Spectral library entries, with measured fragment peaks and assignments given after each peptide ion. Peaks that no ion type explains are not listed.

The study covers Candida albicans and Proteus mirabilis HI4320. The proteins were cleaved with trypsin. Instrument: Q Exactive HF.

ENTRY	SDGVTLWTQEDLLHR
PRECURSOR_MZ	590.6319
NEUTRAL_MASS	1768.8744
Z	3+
#	MZ	intensity %	Ion
1	129.103	40	internal-GV-CO
2	157.097	12	internal-GV
3	159.092	100	immonium W
4	175.072	32	a2
5	175.119	51	y1
6	187.144	56	internal-TL-CO
7	203.066	62	b2
8	215.140	18	internal-TL
9	230.115	7	internal-TQ
10	240.134	21	internal-GVT-H2O
11	242.076	7	b3-H2O
12	258.144	25	internal-GVT
13	260.088	61	b3
14	272.177	8	internal-LW-CO
15	288.135	9	internal-WT
16	300.171	8	internal-LW
17	312.177	23	y2
18	425.262	22	y3
19	538.347	45	y4
20	653.372	31	y5
21	782.417	26	y6
22	893.455	11	y7-NH3
23	910.480	34	y7
24	994.491	8	y8-NH3
25	1011.529	55	y8
26	1197.593	22	y9
Estimated confidence: 99%

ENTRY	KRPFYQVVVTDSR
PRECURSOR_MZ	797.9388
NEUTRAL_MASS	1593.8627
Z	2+
#	MZ	intensity %	Ion
1	157.109	3	y1-H2O
2	158.092	5	y1-NH3
3	175.119	10	y1
4	244.140	2	y2-H2O
5	245.125	10	y2-NH3
6	262.151	100	y2
7	268.177	19	b2-NH3
8	285.203	14	b2
9	292.129	1	internal-YQ
10	360.151	2	y3-NH3
11	377.178	2	y3
12	391.195	1	internal-YQV
13	408.191	2	internal-PFY
14	460.262	1	b7++
15	461.197	2	y4-NH3
16	478.226	2	y4
17	509.797	1	b8++
18	536.250	4	internal-PFYQ
19	577.293	2	y5
20	635.318	4	internal-PFYQV
21	676.362	3	y6
22	725.381	1	y12-NH3++
23	733.896	2	y12++
24	734.390	4	internal-PFYQVV
25	775.431	3	y7
26	788.928	1	parent-H2O++
27	789.428	3	parent-NH3++
28	820.449	2	b6
29	891.521	2	a7
30	903.487	3	y8
31	919.514	3	b7
32	1018.582	3	b8
33	1066.552	4	y9
34	1213.618	1	y10
35	1293.659	1	y11-NH3
36	1310.673	23	y11
37	1316.706	2	b11-NH3
38	1333.726	29	b11
Estimated confidence: 99%

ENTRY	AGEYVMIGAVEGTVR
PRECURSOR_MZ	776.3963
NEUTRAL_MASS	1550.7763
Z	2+
#	MZ	intensity %	Ion
1	129.066	20	b2
2	136.076	85	immonium Y
3	175.119	26	y1
4	228.134	6	internal-GAV
5	257.161	7	y2-NH3
6	258.109	46	b3
7	302.155	5	internal-MIG
8	350.134	18	internal-GEY
9	357.176	9	internal-GAVE
10	373.190	5	internal-MIGA
11	393.178	15	a4
12	421.171	21	b4
13	432.257	35	y4
14	449.202	5	internal-GEYV
15	492.242	6	a5
16	520.239	11	b5
17	561.304	11	y5
18	660.370	11	y6
19	731.402	18	y7
20	788.427	100	y8
21	901.511	55	y9
22	1032.550	76	y10
23	1131.620	23	y11
Estimated confidence: 99%

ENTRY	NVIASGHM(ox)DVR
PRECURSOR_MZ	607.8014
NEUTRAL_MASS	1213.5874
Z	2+
#	MZ	intensity %	Ion
1	158.091	4	y1-NH3
2	175.119	16	y1
3	186.124	100	a2
4	214.118	46	b2
5	257.160	4	y2-NH3
6	274.187	65	y2
7	327.201	9	b3
8	666.331	9	y6-CH4SO
9	730.328	3	y6
10	753.362	20	y7-CH4SO
11	817.356	5	y7
12	824.401	26	y8-CH4SO
13	888.392	8	y8
14	937.482	19	y9-CH4SO
Estimated confidence: 99%